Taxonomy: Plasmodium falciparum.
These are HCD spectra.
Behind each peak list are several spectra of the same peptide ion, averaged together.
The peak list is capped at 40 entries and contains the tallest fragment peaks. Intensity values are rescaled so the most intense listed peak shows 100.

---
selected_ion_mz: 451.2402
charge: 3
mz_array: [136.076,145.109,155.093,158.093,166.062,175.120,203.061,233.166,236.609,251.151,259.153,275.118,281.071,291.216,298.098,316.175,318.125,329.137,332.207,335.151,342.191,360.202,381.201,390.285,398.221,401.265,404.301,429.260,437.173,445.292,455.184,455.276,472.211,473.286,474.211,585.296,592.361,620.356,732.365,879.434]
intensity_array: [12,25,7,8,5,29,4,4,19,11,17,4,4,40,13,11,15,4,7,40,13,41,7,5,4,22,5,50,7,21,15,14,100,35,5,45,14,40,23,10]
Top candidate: [iTRAQ4plex]-NTIFFIHC[Carbamidomethyl]R
Estimated probability: 0.99
Other contenders: -
Formula: C59[13C]3H94N17[15N]O14S
Theoretical neutral mass: 1350.6989 Da
Cleavages seen: 8 of 8
Matched peaks: y1 175.12; y2 335.15; y3 472.21; y3++ 236.61; y4 585.30; y5 732.37; y6 879.43; b1 259.15; b2 360.20; b3 473.29; b4 620.36; y1-NH3 158.09; y2-NH3 318.13; y3-NH3 455.18; b2-H2O 342.19; b3-H2O 455.28; a2 332.21; a3 445.29; a4 592.36; int IH 251.15; int HC[Carbamidomethyl] 298.10; int FIH 398.22; cleaved tag 145.11